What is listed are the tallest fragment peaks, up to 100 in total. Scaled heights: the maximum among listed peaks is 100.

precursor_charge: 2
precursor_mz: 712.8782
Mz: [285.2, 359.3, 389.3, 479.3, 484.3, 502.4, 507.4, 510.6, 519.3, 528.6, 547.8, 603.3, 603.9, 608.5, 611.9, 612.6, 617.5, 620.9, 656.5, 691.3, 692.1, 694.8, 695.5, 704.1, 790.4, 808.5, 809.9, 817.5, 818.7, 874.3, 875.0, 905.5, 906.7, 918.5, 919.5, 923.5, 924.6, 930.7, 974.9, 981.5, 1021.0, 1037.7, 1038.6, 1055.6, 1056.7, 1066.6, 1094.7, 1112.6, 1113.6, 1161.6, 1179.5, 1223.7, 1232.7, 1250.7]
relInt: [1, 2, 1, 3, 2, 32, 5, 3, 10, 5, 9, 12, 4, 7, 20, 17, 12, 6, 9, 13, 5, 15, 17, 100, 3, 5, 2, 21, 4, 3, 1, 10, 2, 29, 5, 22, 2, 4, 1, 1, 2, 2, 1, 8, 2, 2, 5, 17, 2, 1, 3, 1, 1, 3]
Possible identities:
1. LAQGHTTVDE(+14.02)LAR	probable
Modifications: methylation on E10 | Chemical formula: C60H101N19O21 | Calculated monoisotopic mass: 1423.7419 Da | Explained intensity: 75% | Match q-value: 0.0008 | From protein: Plectin (PLEC, Q15149) | Location: 2809-2821
Fragment ions: y(3) (359.3) | a(5) (479.3) | y(4) (502.4) | b(5) (507.4) | y(9)-H2O++ (519.3) | y(9)++ (528.6) | b(6) (608.5) | y(11)-H2O++ (611.9) | y(5) (617.5) | y(11)++ (620.9) | y(12)++ (656.5) | p-H2O++ (704.1) | b(8)-H2O (790.4) | b(8) (808.5) | y(7) (817.5) | y(7) isotope (818.7) | b(9)-H2O (905.5) | b(9)-H2O isotope (906.7) | y(8) (918.5) | y(8) isotope (919.5) | b(9) (923.5) | b(9) isotope (924.6) | y(9)-H2O (1037.7) | y(9) (1055.6) | y(9) isotope (1056.7) | b(10) (1066.6) | y(10)-H2O (1094.7) | y(10) (1112.6) | y(10) isotope (1113.6) | b(12)-H2O (1232.7) | b(12) (1250.7)

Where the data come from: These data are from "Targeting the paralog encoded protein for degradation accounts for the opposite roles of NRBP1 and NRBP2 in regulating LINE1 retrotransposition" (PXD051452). Organism: Homo sapiens. Sample conditions: strain: MCF-7; material: cells; extract: immunoprecipitate, in-gel trypsin digest. Enzyme used for proteolysis: trypsin. Fragments were measured at unit resolution, so match them within 0.5 m/z.